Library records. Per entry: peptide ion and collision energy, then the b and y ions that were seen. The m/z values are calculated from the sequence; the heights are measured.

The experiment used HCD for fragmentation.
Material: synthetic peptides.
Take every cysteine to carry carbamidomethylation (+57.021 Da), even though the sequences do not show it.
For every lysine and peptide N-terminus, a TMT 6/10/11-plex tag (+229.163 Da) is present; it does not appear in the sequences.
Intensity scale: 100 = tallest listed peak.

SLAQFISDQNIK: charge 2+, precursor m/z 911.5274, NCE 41
[629.3820,100] [b4]
[317.2022,78] [b1]
[501.3234,74] [b3]
[376.2757,73] [y1]
[430.2863,66] [b2]
[776.4504,61] [b5]
[731.4613,34] [y4]
[489.3598,29] [y2]
[933.5203,27] [y6]
[889.5345,24] [b6]
[1091.5934,23] [b8]
[603.4027,21] [y3]
[1046.6044,13] [y7]
[846.4882,10] [y5]
[1193.6727,10] [y8]
[1333.6949,8] [b10]
[976.5665,7] [b7]
[1219.6520,5] [b9]
[1392.7684,5] [y10]
[1321.7313,3] [y9]
[1446.7791,1] [b11]

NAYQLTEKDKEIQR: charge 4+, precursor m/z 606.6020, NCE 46
[415.2502,100] [b2]
[344.2131,65] [b1]
[175.1190,64] [y1]
[578.3136,55] [b3]
[416.2616,35] [y3]
[706.3721,35] [b4]
[451.7847,22] [y5(2+)]
[303.1775,11] [y2]
[902.5621,11] [y5]
[545.3042,7] [y4]
[819.4562,7] [b5]
[761.4193,5] [b9(2+)]
[509.2982,3] [y6(2+)]
[670.3859,3] [y12(3+)]
[750.4297,3] [b13(3+)]
[802.9722,3] [y9(2+)]
[859.5143,3] [y10(2+)]
[920.5039,3] [b6]
[1017.5891,3] [y6]
[1049.5465,3] [b7]
[458.9538,2] [y7(3+)]
[573.3453,2] [y10(3+)]
[670.0488,2] [b11(3+)]
[687.9271,2] [y7(2+)]
[703.9058,2] [b8(2+)]
[752.4484,2] [y8(2+)]
[923.5436,2] [y11(2+)]

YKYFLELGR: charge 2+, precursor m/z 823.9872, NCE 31
[345.2245,100] [y3]
[1302.7499,84] [b6]
[175.1190,49] [y1]
[708.4206,46] [b7(2+)]
[1472.8553,46] [b8]
[651.8785,40] [b6(2+)]
[750.4915,23] [b2]
[393.2336,22] [b1]
[897.4828,21] [y7]
[587.3511,20] [y5]
[736.9313,20] [b8(2+)]
[1060.6232,17] [b4]
[1173.7073,17] [b5]
[734.4196,16] [y6]
[1254.7407,14] [y8]
[913.5547,13] [b3]
[627.8740,12] [y8(2+)]
[232.1404,11] [y2]
[474.2671,11] [y4]
[1415.8339,11] [b7]
[530.8152,8] [b4(2+)]

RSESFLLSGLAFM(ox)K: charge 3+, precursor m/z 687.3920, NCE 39
[603.8376,100] [b9(2+)]
[475.2689,79] [b6(2+)]
[376.2757,61] [y1]
[531.8109,54] [b7(2+)]
[660.3797,40] [b10(2+)]
[523.3112,37] [y2]
[575.3269,36] [b8(2+)]
[418.7268,34] [b5(2+)]
[670.3796,28] [y3]
[695.8983,27] [b11(2+)]
[949.5305,24] [b6]
[1206.6680,20] [b9]
[741.4167,19] [y4]
[836.4464,15] [b5]
[335.6934,14] [y3(2+)]
[345.1926,10] [b4(2+)]
[301.6766,7] [b3(2+)]
[1062.6145,7] [b7]
[262.1592,6] [y2(2+)]
[602.3459,6] [b3]
[386.2713,5] [b1]
[911.5222,5] [y6]
[998.5542,5] [y7]
[769.4324,4] [b12(2+)]
[371.2120,3] [y4(2+)]
[689.3780,3] [b4]
[1149.6465,3] [b8]
[1319.7521,3] [b10]
[854.5007,2] [y5]
[1390.7892,2] [b11]
[1111.6383,1] [y8]

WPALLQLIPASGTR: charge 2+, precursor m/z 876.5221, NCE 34
[416.2495,100] [b1]
[1336.7947,42] [y13]
[588.3100,24] [y6]
[697.4235,10] [b4]
[942.5367,9] [y9]
[1055.6207,8] [y10]
[1164.7343,8] [b8]
[584.3394,7] [b3]
[668.9010,7] [y13(2+)]
[701.3940,7] [y7]
[810.5075,7] [b5]
[814.4781,7] [y8]
[938.5661,6] [b6]
[1051.6501,6] [b7]
[175.1190,5] [y1]
[1168.7048,3] [y11]
[420.2201,2] [y4]
[513.3023,2] [b2]
[1239.7419,2] [y12]
[333.1881,1] [y3]

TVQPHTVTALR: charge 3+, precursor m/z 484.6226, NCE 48
[430.2863,100] [b2]
[331.2179,78] [b1]
[558.3448,68] [b3]
[175.1190,43] [y1]
[559.3562,30] [y5]
[660.4039,19] [y6]
[460.2878,14] [y4]
[359.2401,5] [y3]
[797.4628,5] [y7]
[288.2030,4] [y2]
[396.7319,3] [b5(2+)]
[894.5156,3] [y8]
[399.2350,2] [y7(2+)]
[447.2558,2] [b6(2+)]
[447.7614,2] [y8(2+)]
[655.3976,1] [b4]

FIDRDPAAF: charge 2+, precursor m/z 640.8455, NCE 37
[438.7425,100] [b5(2+)]
[605.3496,53] [b3]
[676.3413,44] [y6]
[166.0863,35] [y1]
[522.7874,19] [b7(2+)]
[381.2290,17] [b4(2+)]
[558.3060,17] [b8(2+)]
[237.1234,15] [y2]
[490.3227,15] [b2]
[791.3682,14] [y7]
[405.2133,12] [y4]
[876.4777,10] [b5]
[487.2689,7] [b6(2+)]